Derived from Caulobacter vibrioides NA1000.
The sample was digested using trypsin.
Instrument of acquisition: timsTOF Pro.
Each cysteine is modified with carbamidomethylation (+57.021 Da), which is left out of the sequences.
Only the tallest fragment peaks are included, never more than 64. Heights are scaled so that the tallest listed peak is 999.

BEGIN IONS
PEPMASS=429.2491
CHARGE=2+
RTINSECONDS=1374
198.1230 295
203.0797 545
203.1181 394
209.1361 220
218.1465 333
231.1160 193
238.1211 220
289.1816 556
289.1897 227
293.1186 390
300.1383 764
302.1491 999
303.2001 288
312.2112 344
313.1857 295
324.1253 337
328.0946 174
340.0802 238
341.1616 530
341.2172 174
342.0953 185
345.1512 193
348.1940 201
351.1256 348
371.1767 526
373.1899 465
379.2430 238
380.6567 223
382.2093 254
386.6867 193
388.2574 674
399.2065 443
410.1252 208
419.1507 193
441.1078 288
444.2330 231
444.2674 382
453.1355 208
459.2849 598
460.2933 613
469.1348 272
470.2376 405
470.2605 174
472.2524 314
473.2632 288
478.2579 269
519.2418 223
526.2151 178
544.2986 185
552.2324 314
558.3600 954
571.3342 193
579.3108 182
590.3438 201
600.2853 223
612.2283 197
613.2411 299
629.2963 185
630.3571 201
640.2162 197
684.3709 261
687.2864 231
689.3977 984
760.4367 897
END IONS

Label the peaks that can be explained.
y2 +AK 218.15
y3 +A 289.19
y4 +V 388.26
y5 +A 459.28
y6 +V 558.36
y7 +M 689.40
y8 +A 760.44
b3 +PAM 300.14
b4 +V 399.21
b5 +A 470.24
int. AVAA 313.19
int. VAVA 341.22
int. AMVA 373.19

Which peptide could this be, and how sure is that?
PAMVAVAAK
Match confidence: 99%
Other candidates: none found

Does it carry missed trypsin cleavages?
None.